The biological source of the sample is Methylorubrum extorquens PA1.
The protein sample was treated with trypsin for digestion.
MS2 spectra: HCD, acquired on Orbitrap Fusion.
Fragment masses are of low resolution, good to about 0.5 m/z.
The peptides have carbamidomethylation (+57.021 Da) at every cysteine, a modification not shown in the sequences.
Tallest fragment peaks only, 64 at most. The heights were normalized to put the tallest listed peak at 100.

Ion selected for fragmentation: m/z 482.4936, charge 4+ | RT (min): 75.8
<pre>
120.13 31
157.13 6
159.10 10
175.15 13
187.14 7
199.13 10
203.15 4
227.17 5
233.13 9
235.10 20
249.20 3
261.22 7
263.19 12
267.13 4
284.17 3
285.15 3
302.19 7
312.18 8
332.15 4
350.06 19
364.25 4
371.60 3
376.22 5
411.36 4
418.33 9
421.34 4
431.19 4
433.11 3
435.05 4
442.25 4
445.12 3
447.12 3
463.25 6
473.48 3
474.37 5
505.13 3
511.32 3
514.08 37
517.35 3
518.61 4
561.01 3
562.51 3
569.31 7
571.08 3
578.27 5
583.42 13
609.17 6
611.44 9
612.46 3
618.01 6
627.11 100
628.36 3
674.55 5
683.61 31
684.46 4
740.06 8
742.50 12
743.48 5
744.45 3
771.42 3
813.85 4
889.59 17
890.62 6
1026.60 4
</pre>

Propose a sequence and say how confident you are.
VSDFLLPEHFMEAVHR (firm, 99%)

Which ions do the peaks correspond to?
120.13: immonium F
159.10: a2
175.15: y1
187.14: b2
284.17: b3-H2O
302.19: b3
312.18: y2
411.36: y3
418.33: y10+++
514.08: y8++
611.44: y5
612.46: y5 13C
627.11: y10++
683.61: y11++
740.06: y12++
742.50: y6
743.48: y6 13C
889.59: y7
890.62: y7 13C
1026.60: y8